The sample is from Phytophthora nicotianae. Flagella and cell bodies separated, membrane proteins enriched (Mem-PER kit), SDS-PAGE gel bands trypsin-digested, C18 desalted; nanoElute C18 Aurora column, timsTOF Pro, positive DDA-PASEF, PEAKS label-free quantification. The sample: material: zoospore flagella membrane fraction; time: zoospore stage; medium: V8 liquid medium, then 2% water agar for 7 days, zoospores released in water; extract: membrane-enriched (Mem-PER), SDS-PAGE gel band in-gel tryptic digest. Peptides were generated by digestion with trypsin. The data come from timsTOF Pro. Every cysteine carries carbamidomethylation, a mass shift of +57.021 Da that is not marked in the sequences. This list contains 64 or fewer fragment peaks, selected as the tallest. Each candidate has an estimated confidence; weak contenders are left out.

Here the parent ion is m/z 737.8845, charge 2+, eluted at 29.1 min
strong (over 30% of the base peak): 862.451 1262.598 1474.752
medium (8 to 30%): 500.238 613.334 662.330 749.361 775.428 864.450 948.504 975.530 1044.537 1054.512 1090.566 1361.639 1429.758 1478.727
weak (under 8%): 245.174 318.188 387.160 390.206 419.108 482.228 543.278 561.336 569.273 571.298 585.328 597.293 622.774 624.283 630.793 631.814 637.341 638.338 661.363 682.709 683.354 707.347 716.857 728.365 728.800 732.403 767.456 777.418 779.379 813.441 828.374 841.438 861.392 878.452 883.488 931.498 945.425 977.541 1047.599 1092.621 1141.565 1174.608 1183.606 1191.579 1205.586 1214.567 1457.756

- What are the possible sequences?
  IVGDDISICIAGNK
Probability: 99%
Runners-up: none close

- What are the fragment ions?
  482.23: b5-H2O, 500.24: b5, 585.33: a6, 613.33: b6, 631.81: y12^2, 662.33: y6, 775.43: y7, 813.44: b8, 862.45: y8, 975.53: y9, 1090.57: y10, 1205.59: y11, 1262.60: y12

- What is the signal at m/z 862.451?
  m/z 862.451 is identified as y8, representing the last 8 residues (SICIAGNK), charge 1+.

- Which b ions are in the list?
  b5, b6 and b8.

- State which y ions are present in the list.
  y6, y7, y8, y9, y10, y11 and y12.

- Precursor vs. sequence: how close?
  Calculation gives m/z 737.8821, hence an error of +3.2 ppm.